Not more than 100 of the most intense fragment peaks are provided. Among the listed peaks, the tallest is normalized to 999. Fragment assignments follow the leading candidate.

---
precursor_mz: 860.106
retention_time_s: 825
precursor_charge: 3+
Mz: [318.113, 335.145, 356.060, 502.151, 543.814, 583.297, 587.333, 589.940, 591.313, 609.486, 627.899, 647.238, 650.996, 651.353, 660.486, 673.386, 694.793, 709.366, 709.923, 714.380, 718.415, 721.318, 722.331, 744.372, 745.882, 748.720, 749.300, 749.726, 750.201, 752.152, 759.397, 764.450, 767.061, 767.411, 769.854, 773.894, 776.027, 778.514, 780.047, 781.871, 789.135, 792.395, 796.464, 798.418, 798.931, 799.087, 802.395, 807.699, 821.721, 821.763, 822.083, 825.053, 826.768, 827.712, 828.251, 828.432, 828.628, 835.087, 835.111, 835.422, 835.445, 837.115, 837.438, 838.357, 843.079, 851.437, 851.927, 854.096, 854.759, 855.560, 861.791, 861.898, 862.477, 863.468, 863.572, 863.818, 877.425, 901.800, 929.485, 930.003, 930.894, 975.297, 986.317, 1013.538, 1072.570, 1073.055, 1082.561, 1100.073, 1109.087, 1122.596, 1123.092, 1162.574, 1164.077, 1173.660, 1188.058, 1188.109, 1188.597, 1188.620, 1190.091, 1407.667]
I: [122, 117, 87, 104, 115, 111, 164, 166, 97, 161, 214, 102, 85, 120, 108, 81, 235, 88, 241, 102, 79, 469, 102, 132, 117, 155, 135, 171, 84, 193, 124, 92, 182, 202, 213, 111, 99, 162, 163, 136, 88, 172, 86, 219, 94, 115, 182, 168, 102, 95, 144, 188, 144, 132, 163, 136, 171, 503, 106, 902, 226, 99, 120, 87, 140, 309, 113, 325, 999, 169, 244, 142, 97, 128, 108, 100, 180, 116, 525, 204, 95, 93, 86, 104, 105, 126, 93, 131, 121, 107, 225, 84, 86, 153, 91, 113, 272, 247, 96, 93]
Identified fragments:
  335.145 y3 +MQG
  721.318 y7
  877.425 y8 +R
  1162.574 y11 +EGV
  821.763 y23(3+)
  543.814 b10(2+)
  1173.660 b11 +S
  587.333 b11(2+)
  651.353 b12(2+) +Q
  851.437 b16(2+)
  929.485 b17(2+) +R
  1122.596 b21(2+)
  1188.109 b22(2+) +M
  318.113 y3-NH3
  1073.055 y20-H2O(2+)
  854.096 prec-H2O(3+)
  1123.092 b21(2+) isotope
  1188.620 b22(2+) isotope
Leading candidate: DKGDKKTITVSQDEGVRPSTTMQG, 90%
PTMs: none | Elemental formula: C105H180N32O41S | Monoisotopic mass: 2577.2704 Da | Bonds covered: 9 of 23 | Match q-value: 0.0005 | Order not shown by the fragments: K2-V10, E14-V16, P18-T21, Q23-G24

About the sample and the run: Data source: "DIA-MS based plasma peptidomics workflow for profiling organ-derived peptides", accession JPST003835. In terms of species, the sample is from Mus musculus. The study builds a DIA-MS peptidomics workflow for mouse plasma, using organ-derived peptides to make empirical spectral libraries. Peptide extracts from plasma and eleven organs were acquired by DDA and DIA, used to build libraries, and then applied to plasma DIA data. Recorded for this sample: material: liver; extract: endogenous peptide extract. Sample preparation did not include digestion with a protease. The mass spectrometer used for acquisition was timsTOF HT.